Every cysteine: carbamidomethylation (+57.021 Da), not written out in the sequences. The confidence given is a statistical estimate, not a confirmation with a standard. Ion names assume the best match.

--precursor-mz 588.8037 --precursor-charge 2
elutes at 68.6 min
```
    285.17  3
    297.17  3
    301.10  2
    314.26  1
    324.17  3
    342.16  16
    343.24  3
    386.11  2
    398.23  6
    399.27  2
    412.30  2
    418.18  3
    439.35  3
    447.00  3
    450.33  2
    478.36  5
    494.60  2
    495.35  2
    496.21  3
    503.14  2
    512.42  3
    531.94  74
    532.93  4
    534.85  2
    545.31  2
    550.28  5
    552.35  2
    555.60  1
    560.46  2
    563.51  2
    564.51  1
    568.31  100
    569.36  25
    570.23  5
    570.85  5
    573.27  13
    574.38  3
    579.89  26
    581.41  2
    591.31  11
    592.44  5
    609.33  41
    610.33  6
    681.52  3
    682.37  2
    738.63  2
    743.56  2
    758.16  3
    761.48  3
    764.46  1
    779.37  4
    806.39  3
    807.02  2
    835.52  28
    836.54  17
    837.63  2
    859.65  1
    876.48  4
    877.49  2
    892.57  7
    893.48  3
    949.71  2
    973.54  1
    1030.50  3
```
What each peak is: b4 285.17, b5-H2O 324.17, b5 342.16, y4 398.23, y4 isotope 399.27, b6 439.35, b7 496.21, y12++ 531.94, y6-H2O 550.28, y6 568.31, y6 isotope 569.36, parent-H2O++ 579.89, b8-H2O 591.31, b8-H2O isotope 592.44, b8 609.33, b8 isotope 610.33, y7 681.52, b10-H2O 761.48, b10 779.37, y9 835.52, y9 isotope 836.54, b11 876.48, b11 isotope 877.49, y10 892.57, y10 isotope 893.48, b12 973.54, b13 1030.50
Proposed sequence: GGP[Oxidation]GGPGLP[Oxidation]GPPGK [75%] / none of these [25%]

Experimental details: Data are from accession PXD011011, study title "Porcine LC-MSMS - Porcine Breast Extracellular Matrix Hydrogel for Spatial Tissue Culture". Sample source (organism): Sus scrofa domesticus. Experimental condition: material: decellularized breast fatty tissue extracellular matrix. Proteolysis: trypsin. For these measurements the instrument was LTQ Orbitrap Elite. Fragments were measured at unit resolution, so match them within 0.5 m/z.